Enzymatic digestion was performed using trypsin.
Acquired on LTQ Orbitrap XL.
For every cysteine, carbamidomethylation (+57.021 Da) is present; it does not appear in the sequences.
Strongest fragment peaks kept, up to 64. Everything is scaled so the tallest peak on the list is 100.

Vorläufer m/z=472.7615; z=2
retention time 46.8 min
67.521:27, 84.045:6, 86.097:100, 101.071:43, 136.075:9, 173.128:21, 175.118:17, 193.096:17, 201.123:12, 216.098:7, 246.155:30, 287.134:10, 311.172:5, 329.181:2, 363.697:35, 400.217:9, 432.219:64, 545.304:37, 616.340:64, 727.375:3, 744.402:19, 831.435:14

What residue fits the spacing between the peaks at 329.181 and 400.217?
Spacing 71.036 -> alanine (A), residue mass 71.037.

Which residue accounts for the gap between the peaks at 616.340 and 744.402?
Gap 128.062: glutamine (Q), residue mass 128.059.

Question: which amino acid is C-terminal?
R = arginine.

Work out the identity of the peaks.
imm. E-H2O: 84.045
imm. L/I: 86.097
imm. Q: 101.071
a2: 173.128
y1: 175.118
b2: 201.123
internal-SQ: 216.098
y2: 246.155
internal-SQA: 287.134
b3-H2O: 311.172
b3: 329.181
y7-H2O++: 363.697
b4: 400.217
y4: 432.219
y5: 545.304
y6: 616.340
y7-NH3: 727.375
y7: 744.402
y8: 831.435

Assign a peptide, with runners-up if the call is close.
LSQAIGEAR
How sure: 99%

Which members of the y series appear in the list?
y1, y2, y4, y5, y6, y7 and y8.

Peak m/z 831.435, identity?
You are looking at y8 at m/z 831.435, which corresponds to the last 8 residues (SQAIGEAR), charge 1+.

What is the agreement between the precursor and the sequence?
Theoretical m/z = 472.7616, thus error = -0.3 ppm.